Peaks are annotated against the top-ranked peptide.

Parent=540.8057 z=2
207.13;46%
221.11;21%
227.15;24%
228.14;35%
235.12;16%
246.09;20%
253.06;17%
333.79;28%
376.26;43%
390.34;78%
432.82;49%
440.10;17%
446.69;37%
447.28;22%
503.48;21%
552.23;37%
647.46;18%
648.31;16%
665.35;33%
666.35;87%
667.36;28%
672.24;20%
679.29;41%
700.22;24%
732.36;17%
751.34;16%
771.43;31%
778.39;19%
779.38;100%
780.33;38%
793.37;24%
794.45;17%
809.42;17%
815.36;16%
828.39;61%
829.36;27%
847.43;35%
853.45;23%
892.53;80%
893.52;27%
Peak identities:
  228.14 b2
  333.79 b6++
  390.34 b7++
  446.69 b8++
  503.48 b9++
  552.23 y5
  666.35 b6
  667.36 y6
  779.38 b7
  780.33 b7 isotope
  853.45 y8
  892.53 b8
  893.52 b8 isotope
Top hit: VKEGDHIIIG
Confidence in the match: 0.50
Competing matches: VKEGDHLIIG [0.50]
Observed mass: 1079.597 Da

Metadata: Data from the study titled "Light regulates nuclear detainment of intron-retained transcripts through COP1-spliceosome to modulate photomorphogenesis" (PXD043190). Sample organism: Arabidopsis thaliana. Enzyme used for proteolysis: trypsin. Fragmentation: HCD; instrument: Orbitrap Fusion. MS2 resolution: low (0.5 m/z tolerance).